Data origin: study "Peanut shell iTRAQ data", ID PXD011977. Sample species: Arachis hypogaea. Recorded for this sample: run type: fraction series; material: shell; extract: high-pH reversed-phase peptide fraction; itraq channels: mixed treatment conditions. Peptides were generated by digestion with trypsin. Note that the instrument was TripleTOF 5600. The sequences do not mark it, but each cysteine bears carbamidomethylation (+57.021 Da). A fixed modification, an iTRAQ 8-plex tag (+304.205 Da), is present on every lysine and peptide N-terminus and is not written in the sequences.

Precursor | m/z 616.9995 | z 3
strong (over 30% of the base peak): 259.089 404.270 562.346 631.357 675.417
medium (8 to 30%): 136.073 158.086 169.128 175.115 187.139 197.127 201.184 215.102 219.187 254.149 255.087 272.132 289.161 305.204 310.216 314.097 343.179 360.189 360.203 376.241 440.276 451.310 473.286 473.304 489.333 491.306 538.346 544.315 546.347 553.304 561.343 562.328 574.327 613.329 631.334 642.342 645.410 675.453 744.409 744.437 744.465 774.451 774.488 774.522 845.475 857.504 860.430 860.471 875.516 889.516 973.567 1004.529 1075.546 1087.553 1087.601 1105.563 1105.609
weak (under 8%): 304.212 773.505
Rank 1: VSALVN[+0.9840]DTIGTLAGGR
Probability: 98%
Mods: deamidation on N6
Theoretical neutral mass: 1848.0259 Da
Precursor error: -26.6 ppm
Bonds covered: 14 of 15
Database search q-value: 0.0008
Order taken from the database: none
Peaks accounted for: y1-NH3 at 158.086; y1 at 175.115; internal VN[+0.9840] at 215.102; y3-NH3 at 272.132; y3 at 289.161; y4-NH3 at 343.179; y4 at 360.203; b1 at 404.270; y5 at 473.286; b2-H2O at 473.304; b2 at 491.306; b3-H2O at 544.315; b3 at 562.346; y6 at 574.327; y7-H2O at 613.329; y7 at 631.357; b4 at 675.417; y8 at 744.437; b5 at 774.488; y9 at 845.475; b6 at 889.516; b7 at 1004.529; y11 at 1075.546; b8-H2O at 1087.601; b8 at 1105.609